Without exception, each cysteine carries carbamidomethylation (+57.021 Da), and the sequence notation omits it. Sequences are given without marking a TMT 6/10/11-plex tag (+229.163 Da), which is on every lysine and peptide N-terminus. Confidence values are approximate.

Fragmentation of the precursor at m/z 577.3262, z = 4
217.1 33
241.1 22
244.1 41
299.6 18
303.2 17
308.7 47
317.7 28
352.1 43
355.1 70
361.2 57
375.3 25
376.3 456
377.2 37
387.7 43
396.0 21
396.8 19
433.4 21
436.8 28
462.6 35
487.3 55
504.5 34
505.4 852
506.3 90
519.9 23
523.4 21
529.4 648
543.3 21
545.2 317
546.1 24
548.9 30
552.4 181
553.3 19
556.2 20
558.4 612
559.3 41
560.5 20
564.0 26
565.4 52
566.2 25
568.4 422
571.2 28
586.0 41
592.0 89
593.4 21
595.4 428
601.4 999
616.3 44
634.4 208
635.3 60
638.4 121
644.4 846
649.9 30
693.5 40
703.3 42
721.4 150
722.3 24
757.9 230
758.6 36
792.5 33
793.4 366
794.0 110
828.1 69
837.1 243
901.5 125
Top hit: RKEPSEISEASEEK
Match probability: 0.99
Mods: only the fixed ones; Molecular formula: C90[13C]12H171N22[15N]3O34; Calculated mass: 2305.2734 Da; Precursor mass error: +1.0 ppm; Explained intensity: 63%; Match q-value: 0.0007; Species: Homo sapiens; Observed mass: 2305.276 Da; Order taken from the database: R1-I7
Peaks accounted for:
y1 376.3
y1 isotope 377.2
y2-H2O 487.3
y2 505.4
y2 isotope 506.3
y8-H2O++ or b11-H2O+++ 552.4
b11+++ 558.4
b12+++ 601.4
y3-H2O 616.3
y3 634.4
y3 isotope 635.3
b13+++ 644.4
b7++ 649.9
b8++ 693.5
y4 721.4
y4 isotope 722.3
b9++ 757.9
y5 792.5
b10++ 793.4
b11++ 837.1
b12++ 901.5

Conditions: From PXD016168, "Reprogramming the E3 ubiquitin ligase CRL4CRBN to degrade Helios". Organism of origin: Homo sapiens. The study develops small-molecule molecular glues that reprogram the CRL4-CRBN E3 ligase to degrade the Treg transcription factor Helios. Global proteomics in Jurkat cells treated with DMSO (triplicate) or 1 µM of compound ALV1 or ALV2 for 4 hours assesses degradation selectivity, with all conditions multiplexed in one TMT 11-plex pool analysed as 24 fractions. Sample details: run type: fraction series; strain: Jurkat; material: cells; health: T-cell acute lymphoblastic leukemia cell line; time: 4 hours; tmt channels: vehicle (DMSO) x3, ALV1 1 µM, ALV2 1 µM; fraction: 1. The proteins had been digested by trypsin. Recorded with CID fragmentation (instrument: Orbitrap Fusion Lumos). Fragment masses are of low resolution, good to about 0.5 m/z.